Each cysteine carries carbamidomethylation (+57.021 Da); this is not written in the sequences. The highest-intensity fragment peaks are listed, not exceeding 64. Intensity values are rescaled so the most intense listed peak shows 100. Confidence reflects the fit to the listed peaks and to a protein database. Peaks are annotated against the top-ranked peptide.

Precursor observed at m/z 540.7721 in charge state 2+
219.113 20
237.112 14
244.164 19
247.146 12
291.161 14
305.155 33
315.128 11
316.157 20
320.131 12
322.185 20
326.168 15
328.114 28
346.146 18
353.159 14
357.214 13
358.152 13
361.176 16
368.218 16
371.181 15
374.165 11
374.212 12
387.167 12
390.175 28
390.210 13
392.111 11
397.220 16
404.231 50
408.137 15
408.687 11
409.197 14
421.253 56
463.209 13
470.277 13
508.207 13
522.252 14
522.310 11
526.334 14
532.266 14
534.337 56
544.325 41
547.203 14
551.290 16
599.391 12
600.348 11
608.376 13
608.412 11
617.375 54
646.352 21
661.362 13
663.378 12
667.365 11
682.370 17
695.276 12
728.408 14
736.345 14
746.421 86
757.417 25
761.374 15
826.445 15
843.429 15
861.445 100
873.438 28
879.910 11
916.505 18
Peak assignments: 322.19 is y2, 404.23 is y3-NH3, 421.25 is y3, 532.27 is precursor-NH3^2, 534.34 is y4, 547.20 is b4, 617.38 is y5-CH4SO, 746.42 is y6-CH4SO, 861.45 is y7-CH4SO
Candidate sequences:
1. [Acetyl]-LDEM[Oxidation]IVFR | outside chance, 25%

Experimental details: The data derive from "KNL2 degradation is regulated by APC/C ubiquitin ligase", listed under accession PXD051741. Derived from Arabidopsis thaliana. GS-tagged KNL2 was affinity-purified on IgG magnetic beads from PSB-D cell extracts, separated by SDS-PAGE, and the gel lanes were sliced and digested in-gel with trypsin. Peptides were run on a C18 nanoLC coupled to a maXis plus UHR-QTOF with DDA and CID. The sample: extract: IgG bead affinity purification, in-gel tryptic digest. Proteins were digested with trypsin. MS used: maXis.